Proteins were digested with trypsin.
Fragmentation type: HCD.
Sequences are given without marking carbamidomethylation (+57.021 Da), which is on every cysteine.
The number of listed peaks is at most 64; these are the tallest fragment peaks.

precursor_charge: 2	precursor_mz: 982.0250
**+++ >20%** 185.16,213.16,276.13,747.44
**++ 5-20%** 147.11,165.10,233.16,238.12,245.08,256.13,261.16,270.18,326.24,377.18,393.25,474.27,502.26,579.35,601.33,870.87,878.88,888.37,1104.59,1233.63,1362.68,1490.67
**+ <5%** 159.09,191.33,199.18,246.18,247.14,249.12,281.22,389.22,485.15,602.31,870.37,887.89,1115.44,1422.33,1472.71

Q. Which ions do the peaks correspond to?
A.
ion	m/z
y7	747.44
b2	213.16
a2	185.16
internal-FQ	276.13
y3	393.25
b3	326.24
y12	1362.68
internal-IF-CO	233.16
internal-PASVF	502.26
y10	1104.59
y11	1233.63
internal-EN[+0.9840]	245.08
internal-IF	261.16
y1	147.11
internal-PAS	256.13
y5	579.35
internal-PASVFV	601.33
internal-PAS-H2O	238.12
internal-VF	247.14
y13-H2O	1472.71
y2	246.18
internal-IFQ	389.22

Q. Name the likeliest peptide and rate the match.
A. VLIFQEEN[+0.9840]EIPASVFVK (confidence 0.99)

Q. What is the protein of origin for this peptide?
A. Caveolae-associated protein 2 (CAVIN2, O95810), residues 157 to 173.

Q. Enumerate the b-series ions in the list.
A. b2 and b3.